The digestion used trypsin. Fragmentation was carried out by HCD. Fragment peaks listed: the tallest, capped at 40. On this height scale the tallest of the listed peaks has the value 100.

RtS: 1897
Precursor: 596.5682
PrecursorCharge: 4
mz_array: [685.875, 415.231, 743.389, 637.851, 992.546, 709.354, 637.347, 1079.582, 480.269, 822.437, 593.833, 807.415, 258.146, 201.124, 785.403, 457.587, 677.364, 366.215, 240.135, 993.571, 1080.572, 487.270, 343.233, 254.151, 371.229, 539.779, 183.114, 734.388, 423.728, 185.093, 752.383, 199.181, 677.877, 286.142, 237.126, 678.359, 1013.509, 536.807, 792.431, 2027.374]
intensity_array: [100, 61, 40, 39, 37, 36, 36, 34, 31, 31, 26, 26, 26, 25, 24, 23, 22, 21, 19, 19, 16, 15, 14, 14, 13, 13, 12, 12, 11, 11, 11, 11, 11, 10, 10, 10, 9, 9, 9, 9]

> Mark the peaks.
366.215 y6^2 | 423.728 y7^2 +D | 480.269 y8^2 +I | 536.807 y9^2 +I | 593.833 y10^2 +N | 637.347 y11^2 +S | 685.875 y12^2 +P | 457.587 y12^3 | 743.389 y13^2 +D | 371.229 b3 +LKE | 785.403 b7 | 1013.509 b9 +ID | 677.364 y12-NH3^2 | 734.388 y13-H2O^2 | 343.233 a3 | 185.093 internal PS | 240.135 internal KE-H2O | 258.146 internal KE | 286.142 internal LDG | 637.851 y11^2+i

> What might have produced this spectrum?
#1 LKEELDGIDPSNIIDTTTRPR | confident

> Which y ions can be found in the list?
y6, y7, y8, y9, y10, y11, y12 and y13.

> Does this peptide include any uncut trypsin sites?
The count is 1, after K2.